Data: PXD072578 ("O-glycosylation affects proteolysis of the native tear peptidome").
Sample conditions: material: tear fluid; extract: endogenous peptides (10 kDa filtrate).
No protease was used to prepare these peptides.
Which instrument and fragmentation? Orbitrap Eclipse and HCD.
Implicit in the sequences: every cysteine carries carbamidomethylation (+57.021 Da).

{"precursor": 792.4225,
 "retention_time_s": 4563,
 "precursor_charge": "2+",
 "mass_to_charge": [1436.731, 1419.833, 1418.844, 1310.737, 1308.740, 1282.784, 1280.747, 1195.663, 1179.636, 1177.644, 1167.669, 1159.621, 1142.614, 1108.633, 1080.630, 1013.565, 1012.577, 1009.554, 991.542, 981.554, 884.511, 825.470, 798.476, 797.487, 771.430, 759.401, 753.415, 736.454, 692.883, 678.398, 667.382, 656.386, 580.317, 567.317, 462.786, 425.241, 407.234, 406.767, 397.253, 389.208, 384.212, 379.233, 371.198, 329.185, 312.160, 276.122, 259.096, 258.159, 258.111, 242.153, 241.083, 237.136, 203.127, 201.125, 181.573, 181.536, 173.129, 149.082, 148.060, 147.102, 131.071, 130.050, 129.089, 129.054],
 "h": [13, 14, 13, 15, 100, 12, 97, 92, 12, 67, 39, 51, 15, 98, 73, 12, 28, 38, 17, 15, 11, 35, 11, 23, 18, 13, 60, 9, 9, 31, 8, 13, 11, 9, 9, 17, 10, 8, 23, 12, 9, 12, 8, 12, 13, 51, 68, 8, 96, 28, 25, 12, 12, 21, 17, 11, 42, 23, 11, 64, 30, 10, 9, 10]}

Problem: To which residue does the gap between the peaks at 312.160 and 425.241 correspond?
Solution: The peaks are 113.081 apart, matching leucine or isoleucine (L/I) with residue mass 113.084.

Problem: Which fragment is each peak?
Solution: {"148.06": "y1+", "276.12": "y2+", "389.21": "y3+", "759.40": "y7+", "1159.62": "y10+", "580.32": "y10++", "312.16": "b3+", "425.24": "b4+", "678.40": "b6+", "825.47": "b7+", "1009.55": "b9+", "1108.63": "b10+", "1195.66": "b11+", "1308.74": "b12+", "130.05": "y1-H2O+", "258.11": "y2-H2O+", "259.10": "y2-NH3+", "371.20": "y3-H2O+", "1142.61": "y10-NH3+", "407.23": "b4-H2O+", "991.54": "b9-H2O+", "1177.64": "b11-H2O+", "1080.63": "a10+", "1167.67": "a11+", "1280.75": "a12+", "173.13": "int LS-CO", "201.13": "int LS", "242.15": "int LQ", "329.19": "int SLQ"}

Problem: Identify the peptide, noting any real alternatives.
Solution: [-17.0265]-QLSLPRFPSVSLQE [confident]

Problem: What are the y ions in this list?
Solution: y1, y2, y3, y7 and y10.

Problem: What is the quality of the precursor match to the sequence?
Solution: The error is -3.2 ppm, given a calculated m/z of 792.4250.

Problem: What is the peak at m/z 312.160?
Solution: m/z 312.160 is labelled b3+, which refers to the first 3 residues (QLS), charge 1+.

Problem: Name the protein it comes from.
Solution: Proline-rich protein 4 (PRR4, Q16378), residues 101 to 114.